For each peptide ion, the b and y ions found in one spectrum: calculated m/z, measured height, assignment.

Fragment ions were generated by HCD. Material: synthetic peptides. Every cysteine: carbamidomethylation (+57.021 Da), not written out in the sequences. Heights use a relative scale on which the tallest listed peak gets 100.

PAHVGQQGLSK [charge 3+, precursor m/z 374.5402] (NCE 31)
147.113 39 y1+
153.582 3 b3++
169.097 4 b2+
203.116 9 b4++
231.627 12 b5++
234.145 77 y2+
295.656 34 b6++
306.156 100 b3+
347.229 13 y3+
359.685 5 b7++
388.196 6 b8++
404.250 63 y4+
405.224 19 b4+
462.246 28 b5+
512.780 4 y10++
532.309 19 y5+
590.305 21 b6+
660.367 5 y6+
717.389 19 y7+
775.385 8 b8+
816.457 9 y8+

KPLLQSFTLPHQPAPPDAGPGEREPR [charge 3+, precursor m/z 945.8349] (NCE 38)
175.119 28 y1+
226.155 20 b2+
272.172 100 y2+
339.239 26 b3+
401.214 7 y3+
449.230 4 y8++
452.323 12 b4+
484.749 51 y9++
542.263 6 y10++
557.315 11 y4+
580.382 5 b5+
631.866 5 b11++
639.315 25 y12++
723.360 17 y14++
743.379 3 y6+
814.482 6 b7+
855.919 3 y16++
897.454 8 y8+
904.445 16 y17++
915.530 8 b8+
960.987 4 y18++
968.491 54 y9+
1028.614 17 b9+
1128.561 6 y21++
1180.571 5 y11+
1192.591 8 y22++
1277.623 13 y12+
1445.713 16 y14+

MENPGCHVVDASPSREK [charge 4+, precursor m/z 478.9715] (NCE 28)
147.113 14 y1+
261.090 43 b2+
308.674 52 y5++
352.190 13 y6++
363.196 4 y10+++
375.133 12 b3+
387.709 20 y7++
445.222 4 y8++
481.233 10 y13+++
494.757 16 y9++
513.584 100 y14+++
519.289 14 y4+
544.291 9 y10++
551.599 19 y15+++
570.234 7 b10++
612.820 9 y11++
616.341 100 y5+
703.373 20 y6+
721.346 20 y13++
769.873 60 y14++
774.410 17 y7+
889.437 20 y8+
988.506 13 y9+

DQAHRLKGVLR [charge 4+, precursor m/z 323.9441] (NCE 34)
144.605 2 y2++
175.119 57 y1+
194.139 2 y3++
222.650 1 y4++
244.093 7 b2+
281.196 6 y7+++
286.698 2 y5++
288.203 100 y2+
326.882 90 y8+++
343.240 1 y6++
350.561 28 y9+++
387.271 11 y3+
421.290 29 y7++
444.293 57 y4+
489.820 26 y8++
525.338 3 y9++
572.388 7 y5+
685.472 4 y6+

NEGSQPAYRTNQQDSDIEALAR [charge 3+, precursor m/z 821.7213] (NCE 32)
175.119 7 y1+
244.093 23 b2+
246.156 2 y2+
301.114 7 b3+
359.240 1 y3+
388.146 5 b4+
430.277 8 y4+
516.205 1 b5+
559.320 4 y5+
672.404 15 y6+
787.431 4 y7+
795.351 1 b14++
808.903 4 y14++
874.463 14 y8+
890.435 5 y15++
925.953 5 y16++
974.480 100 y17++
989.490 7 y9+
1038.509 10 y18++
1082.025 9 y19++
1110.536 32 y20++
1117.548 3 y10+
1218.550 1 b11+
1245.607 1 y11+
1346.608 2 b12+
1359.650 1 y12+
1460.698 2 y13+
1589.694 1 b14+